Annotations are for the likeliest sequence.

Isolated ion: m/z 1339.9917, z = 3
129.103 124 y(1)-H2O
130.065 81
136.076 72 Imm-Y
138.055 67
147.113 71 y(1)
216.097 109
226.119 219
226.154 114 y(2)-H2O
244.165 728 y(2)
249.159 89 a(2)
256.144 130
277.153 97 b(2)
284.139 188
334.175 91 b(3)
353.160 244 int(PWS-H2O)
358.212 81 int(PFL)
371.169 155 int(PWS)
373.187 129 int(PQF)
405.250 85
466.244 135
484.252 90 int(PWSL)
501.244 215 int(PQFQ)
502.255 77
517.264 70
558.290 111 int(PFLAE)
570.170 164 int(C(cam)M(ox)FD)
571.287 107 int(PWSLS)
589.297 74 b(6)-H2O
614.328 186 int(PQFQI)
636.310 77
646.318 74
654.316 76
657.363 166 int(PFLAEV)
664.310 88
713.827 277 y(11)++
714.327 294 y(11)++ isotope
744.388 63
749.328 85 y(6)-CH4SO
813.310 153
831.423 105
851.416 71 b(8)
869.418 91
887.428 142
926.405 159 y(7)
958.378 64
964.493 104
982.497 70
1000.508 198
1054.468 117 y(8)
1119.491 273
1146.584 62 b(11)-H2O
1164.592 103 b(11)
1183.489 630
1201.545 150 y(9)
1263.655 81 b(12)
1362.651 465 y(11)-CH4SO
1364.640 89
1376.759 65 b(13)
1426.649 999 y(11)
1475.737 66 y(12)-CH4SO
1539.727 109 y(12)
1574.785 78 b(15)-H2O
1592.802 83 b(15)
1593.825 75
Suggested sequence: YLGVSSPFLAEVLSEPWSLSTSQIPQFQIC(cam)M(ox)FDPK [90%]
PTMs: carbamidomethylation on C30 and oxidation on M31
Elemental formula: C185H277N41O55S2
Calculated monoisotopic mass: 4016.9580 Da
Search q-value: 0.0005
Species: Mus musculus
Observed mass: 4016.953 Da

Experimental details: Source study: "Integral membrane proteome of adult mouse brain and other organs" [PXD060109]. The sample derives from Mus musculus. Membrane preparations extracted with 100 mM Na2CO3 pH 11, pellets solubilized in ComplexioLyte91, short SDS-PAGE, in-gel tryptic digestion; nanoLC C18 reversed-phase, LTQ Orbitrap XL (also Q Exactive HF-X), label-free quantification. Recorded for this sample: genotype: wild type; material: heart; extract: integral membrane fraction (carbonate-extracted); time: adult. The proteins were cleaved with trypsin.